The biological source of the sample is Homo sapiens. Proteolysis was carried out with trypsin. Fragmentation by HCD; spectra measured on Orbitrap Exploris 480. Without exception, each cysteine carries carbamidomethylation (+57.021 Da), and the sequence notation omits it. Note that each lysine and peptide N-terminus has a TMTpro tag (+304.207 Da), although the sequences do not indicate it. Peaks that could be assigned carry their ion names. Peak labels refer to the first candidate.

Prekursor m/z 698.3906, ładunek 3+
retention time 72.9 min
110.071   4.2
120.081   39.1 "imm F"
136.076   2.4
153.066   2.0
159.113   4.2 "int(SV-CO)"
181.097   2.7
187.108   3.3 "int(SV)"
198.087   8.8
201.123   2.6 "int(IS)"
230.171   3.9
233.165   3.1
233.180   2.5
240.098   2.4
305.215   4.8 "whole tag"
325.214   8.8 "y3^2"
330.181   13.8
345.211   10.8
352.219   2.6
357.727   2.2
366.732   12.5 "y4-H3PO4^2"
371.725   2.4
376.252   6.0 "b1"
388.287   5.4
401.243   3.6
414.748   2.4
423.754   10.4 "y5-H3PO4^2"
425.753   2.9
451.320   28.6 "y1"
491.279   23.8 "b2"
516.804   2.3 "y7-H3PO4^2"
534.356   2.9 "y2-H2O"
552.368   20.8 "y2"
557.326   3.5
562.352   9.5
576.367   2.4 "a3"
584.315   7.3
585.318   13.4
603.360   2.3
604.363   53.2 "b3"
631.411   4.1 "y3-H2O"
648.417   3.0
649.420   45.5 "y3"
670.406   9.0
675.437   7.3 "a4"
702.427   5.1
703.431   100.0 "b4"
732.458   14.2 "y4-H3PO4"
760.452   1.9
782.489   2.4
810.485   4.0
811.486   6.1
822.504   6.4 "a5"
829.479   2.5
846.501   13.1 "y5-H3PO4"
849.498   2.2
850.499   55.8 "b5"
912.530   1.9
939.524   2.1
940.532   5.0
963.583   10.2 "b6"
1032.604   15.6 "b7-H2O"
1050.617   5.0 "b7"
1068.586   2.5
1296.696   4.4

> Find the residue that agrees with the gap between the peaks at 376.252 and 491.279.
The peaks are 115.027 apart, matching aspartate (D) with residue mass 115.027.

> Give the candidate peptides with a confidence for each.
ADLVFISVNT[Phospho]PTK
Confidence: firm, 99%

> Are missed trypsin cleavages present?
There are none.

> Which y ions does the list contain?
y1, y2 and y3.